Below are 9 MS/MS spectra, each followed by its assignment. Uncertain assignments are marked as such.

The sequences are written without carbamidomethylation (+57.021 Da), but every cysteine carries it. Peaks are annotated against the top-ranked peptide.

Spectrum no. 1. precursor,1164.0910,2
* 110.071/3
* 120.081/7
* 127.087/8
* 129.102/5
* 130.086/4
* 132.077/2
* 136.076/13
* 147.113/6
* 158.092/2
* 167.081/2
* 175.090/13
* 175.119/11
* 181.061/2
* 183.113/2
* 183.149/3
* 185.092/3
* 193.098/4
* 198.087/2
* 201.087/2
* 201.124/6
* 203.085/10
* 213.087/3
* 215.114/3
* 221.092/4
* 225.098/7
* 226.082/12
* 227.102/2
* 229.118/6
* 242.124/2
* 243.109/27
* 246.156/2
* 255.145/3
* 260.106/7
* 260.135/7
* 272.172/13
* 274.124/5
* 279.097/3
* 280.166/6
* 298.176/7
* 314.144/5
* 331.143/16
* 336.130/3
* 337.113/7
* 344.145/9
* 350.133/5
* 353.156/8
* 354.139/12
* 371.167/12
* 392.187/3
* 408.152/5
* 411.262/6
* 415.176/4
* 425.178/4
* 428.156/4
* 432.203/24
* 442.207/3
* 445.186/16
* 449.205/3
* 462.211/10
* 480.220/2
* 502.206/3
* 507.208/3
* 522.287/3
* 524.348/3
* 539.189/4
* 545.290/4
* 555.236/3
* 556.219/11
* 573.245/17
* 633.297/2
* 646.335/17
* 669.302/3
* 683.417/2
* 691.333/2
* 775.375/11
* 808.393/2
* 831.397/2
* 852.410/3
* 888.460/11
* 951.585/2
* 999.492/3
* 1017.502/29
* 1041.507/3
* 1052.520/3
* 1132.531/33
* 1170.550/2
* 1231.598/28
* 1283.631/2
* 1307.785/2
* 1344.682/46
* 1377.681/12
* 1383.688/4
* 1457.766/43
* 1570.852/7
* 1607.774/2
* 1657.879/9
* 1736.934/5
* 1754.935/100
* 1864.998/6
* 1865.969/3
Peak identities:
175.119 → y1
272.172 → y2
432.203 → y3
545.290 → y4
646.335 → y5
775.375 → y6
888.460 → y7
1017.502 → y8
1132.531 → y9
1231.598 → y10
1344.682 → y11
1457.766 → y12
1570.852 → y13
1657.879 → y14
1754.935 → y15
203.085 → b2
331.143 → b3
445.186 → b4
573.245 → b5
158.092 → y1-NH3
255.145 → y2-NH3
415.176 → y3-NH3
999.492 → y8-H2O
1736.934 → y15-H2O
1864.998 → y16-H2O
1865.969 → y16-NH3
428.156 → b4-NH3
555.236 → b5-H2O
556.219 → b5-NH3
852.410 → b8-H2O
175.090 → a2
167.081 → internal PS-H2O
183.113 → internal SI-H2O
185.092 → internal PS
201.124 → internal SI
215.114 → internal QN-CO
243.109 → internal QN
260.106 → internal MQ
274.124 → internal IC
280.166 → internal PSI-H2O
298.176 → internal PSI
344.145 → internal VDE
371.167 → internal QNQ
411.262 → internal PSII
502.206 → internal MQNQ
Best candidate: AMQNQPSIILVDEIETICPR (prob. 0.99)
Elemental formula: C99H167N27O33S2 | Explained intensity: 72%

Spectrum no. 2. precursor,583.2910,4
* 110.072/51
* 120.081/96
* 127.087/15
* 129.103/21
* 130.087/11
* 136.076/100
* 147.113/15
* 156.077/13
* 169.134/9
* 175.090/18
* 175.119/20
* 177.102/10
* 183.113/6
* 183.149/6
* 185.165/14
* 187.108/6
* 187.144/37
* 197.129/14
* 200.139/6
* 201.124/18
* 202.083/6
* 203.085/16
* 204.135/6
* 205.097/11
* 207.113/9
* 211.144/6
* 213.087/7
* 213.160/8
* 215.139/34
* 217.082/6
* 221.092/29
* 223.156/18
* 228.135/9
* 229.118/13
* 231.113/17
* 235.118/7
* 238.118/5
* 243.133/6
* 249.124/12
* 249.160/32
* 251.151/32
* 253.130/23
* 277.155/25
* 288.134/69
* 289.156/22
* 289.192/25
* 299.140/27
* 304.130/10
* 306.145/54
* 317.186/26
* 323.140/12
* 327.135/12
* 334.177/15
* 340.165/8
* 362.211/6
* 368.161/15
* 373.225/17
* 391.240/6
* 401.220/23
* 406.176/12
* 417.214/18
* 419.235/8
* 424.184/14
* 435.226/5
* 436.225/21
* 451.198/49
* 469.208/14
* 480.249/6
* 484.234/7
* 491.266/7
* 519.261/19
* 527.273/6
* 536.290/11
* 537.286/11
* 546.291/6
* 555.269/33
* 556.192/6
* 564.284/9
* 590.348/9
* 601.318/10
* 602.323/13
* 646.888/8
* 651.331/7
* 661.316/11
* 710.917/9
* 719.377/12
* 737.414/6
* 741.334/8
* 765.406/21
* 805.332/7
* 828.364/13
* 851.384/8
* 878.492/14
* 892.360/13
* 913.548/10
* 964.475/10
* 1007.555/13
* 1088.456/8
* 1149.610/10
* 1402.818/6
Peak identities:
147.113 → y1
805.332 → y7
892.360 → y8
484.234 → b4
555.269 → b5
765.406 → b7
878.492 → b8
129.103 → y1-H2O
130.087 → y1-NH3
741.334 → y7-CH4SO
828.364 → y8-CH4SO
527.273 → a5
737.414 → a7
110.072 → Imm-H
120.081 → Imm-F
Best candidate: AFQHAPLIVLNSFSGEGM[+15.9949]HMK (prob. 0.60) or AFQHAPLIVLNSFSGEGMHM[+15.9949]K (prob. 0.30)

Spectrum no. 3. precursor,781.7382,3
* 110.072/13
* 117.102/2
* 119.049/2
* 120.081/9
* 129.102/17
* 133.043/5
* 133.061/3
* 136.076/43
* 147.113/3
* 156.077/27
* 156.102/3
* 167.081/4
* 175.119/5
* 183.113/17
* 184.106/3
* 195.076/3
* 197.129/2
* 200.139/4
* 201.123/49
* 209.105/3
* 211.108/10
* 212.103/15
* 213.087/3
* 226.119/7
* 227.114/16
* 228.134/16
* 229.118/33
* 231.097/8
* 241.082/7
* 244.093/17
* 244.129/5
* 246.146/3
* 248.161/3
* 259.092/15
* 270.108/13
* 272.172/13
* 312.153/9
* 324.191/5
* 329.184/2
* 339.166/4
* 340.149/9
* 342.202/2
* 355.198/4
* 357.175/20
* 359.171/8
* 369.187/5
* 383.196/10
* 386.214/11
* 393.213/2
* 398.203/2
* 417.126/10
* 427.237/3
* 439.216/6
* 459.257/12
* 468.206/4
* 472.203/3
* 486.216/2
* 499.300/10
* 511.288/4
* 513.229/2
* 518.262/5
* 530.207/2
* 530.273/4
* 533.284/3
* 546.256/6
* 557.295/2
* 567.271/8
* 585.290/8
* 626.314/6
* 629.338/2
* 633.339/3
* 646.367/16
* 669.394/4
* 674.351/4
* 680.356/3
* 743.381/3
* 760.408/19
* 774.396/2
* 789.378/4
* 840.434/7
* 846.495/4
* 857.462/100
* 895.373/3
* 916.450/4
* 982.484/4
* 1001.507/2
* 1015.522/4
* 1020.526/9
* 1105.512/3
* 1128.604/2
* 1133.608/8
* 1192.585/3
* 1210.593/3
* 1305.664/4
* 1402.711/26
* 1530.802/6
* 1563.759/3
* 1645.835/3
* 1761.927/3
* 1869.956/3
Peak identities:
175.119 → y1
272.172 → y2
386.214 → y3
499.300 → y4
646.367 → y5
760.408 → y6
857.462 → y7
1020.526 → y8
1133.608 → y9
1305.664 → y11
1402.711 → y12
1530.802 → y13
1645.835 → y14
1001.507 → y17^2
229.118 → b2
342.202 → b3
585.290 → b5
1210.593 → b11
369.187 → y3-NH3
629.338 → y5-NH3
743.381 → y6-NH3
840.434 → y7-NH3
1869.956 → y16-NH3
211.108 → b2-H2O
324.191 → b3-H2O
439.216 → b4-H2O
680.356 → b6-H2O
1192.585 → b11-H2O
201.123 → a2
557.295 → a5
184.106 → internal PN-CO
200.139 → internal IN-CO
212.103 → internal PN
228.134 → internal IN
244.093 → internal DQ
244.129 → internal DK
270.108 → internal PGD
357.175 → internal LDQ
359.171 → internal PNF
398.203 → internal DKPG
472.203 → internal DQID
546.256 → internal PGDLY
120.081 → Imm-F
136.076 → Imm-Y
Best candidate: EVLDQIDKPGDLYPNFINPR (prob. 0.99)
Elemental formula: C106H163N27O33 | Explained intensity: 63%

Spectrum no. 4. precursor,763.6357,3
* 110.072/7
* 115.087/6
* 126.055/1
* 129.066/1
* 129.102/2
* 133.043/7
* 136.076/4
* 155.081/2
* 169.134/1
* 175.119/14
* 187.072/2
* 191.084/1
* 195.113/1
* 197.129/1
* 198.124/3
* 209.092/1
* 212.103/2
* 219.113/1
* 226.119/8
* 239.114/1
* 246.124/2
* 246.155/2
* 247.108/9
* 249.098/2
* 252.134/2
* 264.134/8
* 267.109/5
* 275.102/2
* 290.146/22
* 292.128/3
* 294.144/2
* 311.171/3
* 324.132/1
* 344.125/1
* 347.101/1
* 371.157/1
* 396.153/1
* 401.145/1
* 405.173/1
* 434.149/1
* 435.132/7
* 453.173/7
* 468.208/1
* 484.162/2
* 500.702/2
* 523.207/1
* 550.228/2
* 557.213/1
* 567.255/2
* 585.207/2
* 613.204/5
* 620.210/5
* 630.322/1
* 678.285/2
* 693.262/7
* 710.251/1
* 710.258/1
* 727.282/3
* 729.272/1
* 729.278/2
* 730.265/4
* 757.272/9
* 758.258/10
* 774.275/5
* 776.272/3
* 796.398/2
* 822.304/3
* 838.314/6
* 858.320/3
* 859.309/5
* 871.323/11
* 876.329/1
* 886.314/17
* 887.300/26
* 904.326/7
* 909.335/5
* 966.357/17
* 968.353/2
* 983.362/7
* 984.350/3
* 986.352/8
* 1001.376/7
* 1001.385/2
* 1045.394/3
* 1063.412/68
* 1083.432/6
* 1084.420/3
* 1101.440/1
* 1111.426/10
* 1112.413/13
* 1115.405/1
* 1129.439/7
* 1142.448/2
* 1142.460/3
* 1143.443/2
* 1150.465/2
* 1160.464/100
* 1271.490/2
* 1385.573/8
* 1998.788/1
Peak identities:
175.119 → y1
290.146 → y2
405.173 → y3
693.262 → y5
822.304 → y6
909.335 → y7
966.357 → y8
1063.412 → y9
1160.464 → y10
1385.573 → y12
292.128 → b2
904.326 → b7
1001.376 → b8
1129.439 → b9
1045.394 → y9-H2O
523.207 → y9-H2O^2
1142.448 → y10-H2O
1143.443 → y10-NH3
1271.490 → y11-NH3
275.102 → b2-NH3
434.149 → b3-H2O
435.132 → b3-NH3
620.210 → b5-H2O
757.272 → b6-H2O
758.258 → b6-NH3
886.314 → b7-H2O
887.300 → b7-NH3
983.362 → b8-H2O
984.350 → b8-NH3
1111.426 → b9-H2O
1112.413 → b9-NH3
264.134 → a2
876.329 → a7
1101.440 → a9
155.081 → internal PG
187.072 → internal GE
195.113 → internal PP
198.124 → internal PQ-CO
226.119 → internal PQ
239.114 → internal EH-CO
249.098 → internal EH-H2O
252.134 → internal PPG
267.109 → internal EH
324.132 → internal GEH
347.101 → internal CGE
371.157 → internal PGSE
396.153 → internal EHE
453.173 → internal GEHE
468.208 → internal PPGSE
484.162 → internal CGEH
110.072 → Imm-H
133.043 → Imm-C(cam)
136.076 → Imm-Y
Best candidate: QYCGEHEPQPPGSECQDDR (prob. 0.99)
Elemental formula: C91H133N29O37S2 | Explained intensity: 78%

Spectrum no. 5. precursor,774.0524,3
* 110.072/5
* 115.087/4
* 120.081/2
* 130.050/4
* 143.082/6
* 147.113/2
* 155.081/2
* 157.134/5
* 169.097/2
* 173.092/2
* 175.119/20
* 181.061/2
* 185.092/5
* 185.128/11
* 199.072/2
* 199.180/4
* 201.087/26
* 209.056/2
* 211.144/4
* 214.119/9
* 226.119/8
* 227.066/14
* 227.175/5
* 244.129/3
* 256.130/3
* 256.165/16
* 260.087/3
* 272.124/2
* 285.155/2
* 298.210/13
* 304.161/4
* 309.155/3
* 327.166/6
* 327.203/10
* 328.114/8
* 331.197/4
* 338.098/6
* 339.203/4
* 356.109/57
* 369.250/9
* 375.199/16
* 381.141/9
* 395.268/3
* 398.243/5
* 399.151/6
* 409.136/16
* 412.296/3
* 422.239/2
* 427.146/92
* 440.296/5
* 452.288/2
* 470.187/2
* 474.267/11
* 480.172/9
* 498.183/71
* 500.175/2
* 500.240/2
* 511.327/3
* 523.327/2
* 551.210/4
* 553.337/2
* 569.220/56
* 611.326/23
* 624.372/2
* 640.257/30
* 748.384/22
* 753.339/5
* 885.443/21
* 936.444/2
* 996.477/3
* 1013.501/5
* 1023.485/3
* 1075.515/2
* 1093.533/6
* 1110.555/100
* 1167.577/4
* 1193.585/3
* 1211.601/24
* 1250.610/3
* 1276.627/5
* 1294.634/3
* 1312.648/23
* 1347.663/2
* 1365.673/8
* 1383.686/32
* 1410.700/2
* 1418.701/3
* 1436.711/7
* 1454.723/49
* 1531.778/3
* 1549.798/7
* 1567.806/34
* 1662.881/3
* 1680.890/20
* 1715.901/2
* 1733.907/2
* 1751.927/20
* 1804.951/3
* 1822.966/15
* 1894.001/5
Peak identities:
175.119 → y1
304.161 → y2
375.199 → y3
474.267 → y4
611.326 → y5
748.384 → y6
885.443 → y7
1013.501 → y8
1110.555 → y9
1211.601 → y10
1312.648 → y11
1383.686 → y12
1454.723 → y13
1567.806 → y14
1680.890 → y15
1751.927 → y16
1822.966 → y17
1894.001 → y18
227.066 → b2
356.109 → b3
427.146 → b4
498.183 → b5
569.220 → b6
640.257 → b7
753.339 → b8
996.477 → y8-NH3
1093.533 → y9-NH3
1294.634 → y11-H2O
1365.673 → y12-H2O
1436.711 → y13-H2O
1549.798 → y14-H2O
1662.881 → y15-H2O
1733.907 → y16-H2O
1804.951 → y17-H2O
209.056 → b2-H2O
338.098 → b3-H2O
409.136 → b4-H2O
480.172 → b5-H2O
551.210 → b6-H2O
199.072 → a2
328.114 → a3
399.151 → a4
470.187 → a5
115.087 → internal AA-CO
143.082 → internal AA
155.081 → internal AT-H2O
157.134 → internal AL-CO
173.092 → internal AT
185.128 → internal AL
199.180 → internal LL-CO
201.087 → internal EA
214.119 → internal AAA
226.119 → internal PQ
227.175 → internal LL
244.129 → internal AAT
256.165 → internal AAL
272.124 → internal EAA
285.155 → internal AAAA
298.210 → internal ALL
309.155 → internal TPQ-H2O
327.166 → internal TPQ
327.203 → internal AAAL
369.250 → internal AALL
500.240 → internal PQHH
110.072 → Imm-H
Best candidate: [-17.0265]-QDEAAAALLAATTPQHHHVAER (prob. 0.99)
Elemental formula: C99H154N32O33 | Explained intensity: 91%

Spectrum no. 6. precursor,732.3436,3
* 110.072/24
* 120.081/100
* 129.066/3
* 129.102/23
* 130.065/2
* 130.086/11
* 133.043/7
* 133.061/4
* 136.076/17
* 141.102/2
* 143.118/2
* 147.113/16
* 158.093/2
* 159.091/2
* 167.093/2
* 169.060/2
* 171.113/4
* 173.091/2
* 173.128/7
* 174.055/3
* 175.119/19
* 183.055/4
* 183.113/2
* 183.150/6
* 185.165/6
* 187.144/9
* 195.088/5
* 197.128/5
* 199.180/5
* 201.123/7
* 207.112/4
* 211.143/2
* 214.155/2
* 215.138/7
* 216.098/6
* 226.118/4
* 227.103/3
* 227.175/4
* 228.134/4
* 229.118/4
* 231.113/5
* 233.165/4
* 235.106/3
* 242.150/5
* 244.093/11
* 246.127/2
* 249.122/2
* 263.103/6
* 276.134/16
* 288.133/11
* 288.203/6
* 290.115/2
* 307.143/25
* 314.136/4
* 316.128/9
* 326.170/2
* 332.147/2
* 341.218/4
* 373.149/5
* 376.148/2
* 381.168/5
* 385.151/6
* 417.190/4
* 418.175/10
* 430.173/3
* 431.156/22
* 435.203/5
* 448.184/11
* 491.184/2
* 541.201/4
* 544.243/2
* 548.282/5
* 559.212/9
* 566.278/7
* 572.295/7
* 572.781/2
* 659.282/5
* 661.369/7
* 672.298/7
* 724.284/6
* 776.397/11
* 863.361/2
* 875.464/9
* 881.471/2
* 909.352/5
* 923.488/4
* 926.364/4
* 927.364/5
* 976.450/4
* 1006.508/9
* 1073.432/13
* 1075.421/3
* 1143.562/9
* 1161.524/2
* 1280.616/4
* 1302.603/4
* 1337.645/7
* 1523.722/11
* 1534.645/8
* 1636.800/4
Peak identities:
147.113 → y1
307.143 → y2
435.203 → y3
548.282 → y4
661.369 → y5
776.397 → y6
875.464 → y7
1006.508 → y8
1143.562 → y9
1280.616 → y10
1337.645 → y11
1523.722 → y12
1636.800 → y13
169.060 → b2
316.128 → b3
431.156 → b4
559.212 → b5
672.298 → b6
1534.645 → b13
129.102 → y1-H2O
130.086 → y1-NH3
290.115 → y2-NH3
417.190 → y3-H2O
418.175 → y3-NH3
541.201 → b5-H2O
288.133 → a3
167.093 → internal GH-CO
195.088 → internal GH
199.180 → internal LL-CO
201.123 → internal DL-CO
214.155 → internal QL-CO
216.098 → internal DQ-CO
227.175 → internal LL
229.118 → internal DL
235.106 → internal FD-CO
242.150 → internal QL
244.093 → internal DQ
263.103 → internal FD
332.147 → internal GHH
381.168 → internal WGH
448.184 → internal GFDQ
110.072 → Imm-H
120.081 → Imm-F
133.043 → Imm-C(cam)
159.091 → Imm-W
Best candidate: [-17.0265]-QGFDQLWGHHMVDLLQCK (prob. 0.99)
Elemental formula: C98H143N27O27S2 | Explained intensity: 64%

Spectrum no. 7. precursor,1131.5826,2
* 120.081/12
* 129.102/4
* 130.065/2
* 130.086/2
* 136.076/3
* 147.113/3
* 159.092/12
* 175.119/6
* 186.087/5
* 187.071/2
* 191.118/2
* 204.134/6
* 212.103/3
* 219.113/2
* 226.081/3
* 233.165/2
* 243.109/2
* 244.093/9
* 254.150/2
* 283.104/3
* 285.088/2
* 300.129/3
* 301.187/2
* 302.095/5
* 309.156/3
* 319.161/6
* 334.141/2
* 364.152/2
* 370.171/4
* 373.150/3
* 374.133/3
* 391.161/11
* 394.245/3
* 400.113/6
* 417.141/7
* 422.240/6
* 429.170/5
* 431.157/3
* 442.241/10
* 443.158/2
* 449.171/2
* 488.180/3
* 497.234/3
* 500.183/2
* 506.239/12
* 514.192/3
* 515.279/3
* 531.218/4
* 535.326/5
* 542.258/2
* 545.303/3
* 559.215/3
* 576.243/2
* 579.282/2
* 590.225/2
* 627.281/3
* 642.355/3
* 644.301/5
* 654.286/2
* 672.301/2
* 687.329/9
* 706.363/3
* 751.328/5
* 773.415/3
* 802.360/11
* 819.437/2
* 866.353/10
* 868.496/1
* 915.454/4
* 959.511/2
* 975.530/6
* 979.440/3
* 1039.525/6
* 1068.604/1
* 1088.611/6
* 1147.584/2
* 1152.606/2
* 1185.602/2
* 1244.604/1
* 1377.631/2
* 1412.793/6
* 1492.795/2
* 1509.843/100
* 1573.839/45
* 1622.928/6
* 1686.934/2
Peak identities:
175.119 → y1
506.239 → y4
706.363 → y6
819.437 → y7
1039.525 → y9
1152.606 → y10
1573.839 → y14
1686.934 → y15
186.087 → b2
300.129 → b3
429.170 → b4
576.243 → b5
442.241 → y4-CH4SO
642.355 → y6-CH4SO
975.530 → y9-CH4SO
1088.611 → y10-CH4SO
1412.793 → y13-CH4SO
1509.843 → y14-CH4SO
1622.928 → y15-CH4SO
283.104 → b3-NH3
559.215 → b5-NH3
672.301 → b6-NH3
309.156 → internal PPN
373.150 → internal NEF-H2O
391.161 → internal NEF
422.240 → internal LPPN
535.326 → internal PPNIL
120.081 → Imm-F
136.076 → Imm-Y
Best candidate: GQNEFLPPNILGYLSLPSM[+15.9949]R (prob. 0.99)
Elemental formula: C102H160N26O30S | Explained intensity: 58%

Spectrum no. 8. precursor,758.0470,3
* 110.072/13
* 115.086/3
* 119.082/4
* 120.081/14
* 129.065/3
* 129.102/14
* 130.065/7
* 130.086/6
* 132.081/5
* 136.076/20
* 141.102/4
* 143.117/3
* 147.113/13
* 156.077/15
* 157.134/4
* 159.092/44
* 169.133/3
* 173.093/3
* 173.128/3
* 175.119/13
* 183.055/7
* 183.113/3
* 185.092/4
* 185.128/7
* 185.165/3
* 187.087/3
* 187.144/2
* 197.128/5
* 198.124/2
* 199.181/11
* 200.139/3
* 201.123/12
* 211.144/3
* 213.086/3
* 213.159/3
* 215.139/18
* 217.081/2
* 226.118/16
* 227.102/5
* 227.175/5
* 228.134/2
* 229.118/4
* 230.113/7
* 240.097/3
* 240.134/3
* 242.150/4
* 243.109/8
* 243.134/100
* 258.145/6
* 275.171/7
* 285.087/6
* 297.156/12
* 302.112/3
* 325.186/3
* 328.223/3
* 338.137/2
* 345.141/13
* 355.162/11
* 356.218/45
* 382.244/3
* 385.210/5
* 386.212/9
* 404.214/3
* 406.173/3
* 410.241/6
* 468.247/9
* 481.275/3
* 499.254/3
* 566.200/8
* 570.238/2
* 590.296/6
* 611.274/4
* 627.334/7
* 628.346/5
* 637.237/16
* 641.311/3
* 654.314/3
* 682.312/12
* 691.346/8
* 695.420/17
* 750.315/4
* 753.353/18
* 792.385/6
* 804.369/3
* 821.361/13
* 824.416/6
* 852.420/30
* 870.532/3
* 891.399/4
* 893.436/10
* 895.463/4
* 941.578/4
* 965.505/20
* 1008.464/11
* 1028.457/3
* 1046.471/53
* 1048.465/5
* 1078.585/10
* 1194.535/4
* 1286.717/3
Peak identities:
147.113 → y1
275.171 → y2
404.214 → y3
590.296 → y4
691.346 → y5
792.385 → y6
893.436 → y7
1008.464 → y8
1194.535 → y9
654.314 → y10^2
173.093 → b2
611.274 → b6
682.312 → b7
753.353 → b8
852.420 → b9
965.505 → b10
1078.585 → b11
129.102 → y1-H2O
130.086 → y1-NH3
258.145 → y2-NH3
242.150 → internal AAV
110.072 → Imm-H
159.092 → Imm-W
Best candidate: ATTAEHAAVLLWDTTTWEQK (prob. 0.98)
Elemental formula: C102H154N26O33 | Explained intensity: 28%

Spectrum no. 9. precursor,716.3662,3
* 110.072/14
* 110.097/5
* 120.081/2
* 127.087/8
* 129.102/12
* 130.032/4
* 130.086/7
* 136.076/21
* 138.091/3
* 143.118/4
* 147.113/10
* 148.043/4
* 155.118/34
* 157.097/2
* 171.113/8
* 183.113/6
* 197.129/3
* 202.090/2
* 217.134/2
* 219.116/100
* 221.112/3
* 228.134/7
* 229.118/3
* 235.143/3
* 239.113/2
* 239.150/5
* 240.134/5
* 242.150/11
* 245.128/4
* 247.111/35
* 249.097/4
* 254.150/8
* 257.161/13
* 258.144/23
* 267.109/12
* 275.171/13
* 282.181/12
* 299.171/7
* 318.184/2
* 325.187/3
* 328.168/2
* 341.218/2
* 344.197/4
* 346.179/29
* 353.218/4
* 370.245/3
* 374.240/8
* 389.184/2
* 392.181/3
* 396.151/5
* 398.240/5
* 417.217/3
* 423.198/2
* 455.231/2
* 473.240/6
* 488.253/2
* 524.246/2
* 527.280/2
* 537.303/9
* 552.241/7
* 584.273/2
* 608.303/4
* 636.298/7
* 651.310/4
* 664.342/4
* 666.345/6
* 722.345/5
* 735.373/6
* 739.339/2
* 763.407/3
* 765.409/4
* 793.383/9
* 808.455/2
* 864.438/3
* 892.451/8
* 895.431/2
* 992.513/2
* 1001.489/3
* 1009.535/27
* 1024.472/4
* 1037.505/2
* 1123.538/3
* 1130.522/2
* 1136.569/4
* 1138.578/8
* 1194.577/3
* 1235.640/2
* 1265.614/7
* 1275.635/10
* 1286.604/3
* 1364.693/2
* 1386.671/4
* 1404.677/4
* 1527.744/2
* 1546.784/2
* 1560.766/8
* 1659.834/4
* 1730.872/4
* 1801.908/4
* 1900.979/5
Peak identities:
147.113 → y1
275.171 → y2
138.091 → y2^2
374.240 → y3
537.303 → y4
666.345 → y5
765.409 → y6
1009.535 → y8
1275.635 → y10
1404.677 → y11
1560.766 → y13
1659.834 → y14
1730.872 → y15
1801.908 → y16
1900.979 → y17
247.111 → b2
346.179 → b3
417.217 → b4
488.253 → b5
129.102 → y1-H2O
130.086 → y1-NH3
257.161 → y2-H2O
258.144 → y2-NH3
992.513 → y8-NH3
1386.671 → y11-H2O
892.451 → y16-H2O^2
183.113 → b2-CH4SO
282.181 → b3-CH4SO
328.168 → b3-H2O
353.218 → b4-CH4SO
808.455 → b9-CH4SO
1546.784 → b15-CH4SO
219.116 → a2
318.184 → a3
143.118 → internal VA-CO
157.097 → internal VG
171.113 → internal VA
217.134 → internal PF-CO
228.134 → internal VQ
229.118 → internal VE
239.113 → internal EH-CO
242.150 → internal VAA
245.128 → internal PF
249.097 → internal EH-H2O
267.109 → internal EH
299.171 → internal AAVG
341.218 → internal VVAA
344.197 → internal PFV
392.181 → internal VEY
396.151 → internal EHE
423.198 → internal GVEH
473.240 → internal EPFV
636.298 → internal PFVEY
735.373 → internal PFVEYV
110.072 → Imm-H
120.081 → Imm-F
136.076 → Imm-Y
Best candidate: M[+15.9949]VVAAVGVEHEPFVEYVQK (prob. 0.99)
Elemental formula: C98H151N23O29S | Explained intensity: 73%

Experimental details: Organisms in this study: Spodoptera frugiperda and Trichoplusia ni. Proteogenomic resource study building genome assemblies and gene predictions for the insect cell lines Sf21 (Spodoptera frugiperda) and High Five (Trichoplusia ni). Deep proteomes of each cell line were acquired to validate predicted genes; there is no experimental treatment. The sample was digested using trypsin. The software merged each recognised isotope cluster into one peak at charge 1.